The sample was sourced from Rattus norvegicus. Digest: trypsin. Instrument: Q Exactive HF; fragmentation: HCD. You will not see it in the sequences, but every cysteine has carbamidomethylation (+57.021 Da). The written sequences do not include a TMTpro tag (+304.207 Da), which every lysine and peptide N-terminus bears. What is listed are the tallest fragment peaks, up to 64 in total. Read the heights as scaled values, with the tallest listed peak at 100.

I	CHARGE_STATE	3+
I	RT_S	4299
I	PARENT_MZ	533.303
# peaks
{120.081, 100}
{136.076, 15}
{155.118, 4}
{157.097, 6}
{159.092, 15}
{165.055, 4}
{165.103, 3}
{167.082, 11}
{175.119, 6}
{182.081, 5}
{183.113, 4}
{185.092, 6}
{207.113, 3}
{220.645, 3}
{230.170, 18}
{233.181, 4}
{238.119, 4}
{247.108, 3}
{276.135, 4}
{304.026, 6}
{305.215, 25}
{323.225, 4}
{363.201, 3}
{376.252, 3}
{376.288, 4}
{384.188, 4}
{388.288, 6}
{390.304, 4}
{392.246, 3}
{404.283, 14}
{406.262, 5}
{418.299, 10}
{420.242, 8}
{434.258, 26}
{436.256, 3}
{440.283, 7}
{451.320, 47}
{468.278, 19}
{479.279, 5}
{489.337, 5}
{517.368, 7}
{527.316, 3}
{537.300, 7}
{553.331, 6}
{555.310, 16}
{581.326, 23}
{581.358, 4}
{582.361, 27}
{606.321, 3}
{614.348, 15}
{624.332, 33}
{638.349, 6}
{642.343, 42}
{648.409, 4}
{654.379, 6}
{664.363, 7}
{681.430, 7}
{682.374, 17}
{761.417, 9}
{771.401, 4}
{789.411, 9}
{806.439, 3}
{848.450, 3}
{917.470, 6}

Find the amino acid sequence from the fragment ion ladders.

The precursor m/z of 533.303 at charge 3+ translates to a neutral mass of 1596.887 Da.

y-ion ladder, read starting at the C-terminus, from H2O plus a proton (19.018):
y1 451.320: +432.302 = K(+304.21)
y2 582.361: +131.041 = M
y3 681.430: +99.069 = V
Last y ion to MH+: 916.46 = unidentified residues

b ions: N-terminus first, starting mass one proton (1.007):
b1 468.278: +467.271 = Y with the terminal +304.21
b2 555.310: +87.032 = S
b3 642.343: +87.033 = S
b4 789.411: +147.068 = F
b5 917.470: +128.059 = Q
The gap from the last b ion to the whole peptide (MH+, less water) is 662.41, which corresponds to unidentified residues

Peptide: YSSFQVMK | calculated mass: 1596.883 Da.

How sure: confident
Peaks accounted for:
| m/z | ion |
|---|---|
| 120.08 | imm(F) |
| 136.08 | imm(Y) |
| 276.14 | int(FQ) |
| 305.22 | whole tag |
| 440.28 | a1 |
| 451.32 | y1 |
| 468.28 | b1 |
| 527.32 | a2 |
| 537.30 | b2-H2O |
| 555.31 | b2 |
| 582.36 | y2 |
| 614.35 | a3 |
| 624.33 | b3-H2O |
| 642.34 | b3 |
| 681.43 | y3 |
| 761.42 | a4 |
| 771.40 | b4-H2O |
| 789.41 | b4 |
| 917.47 | b5 |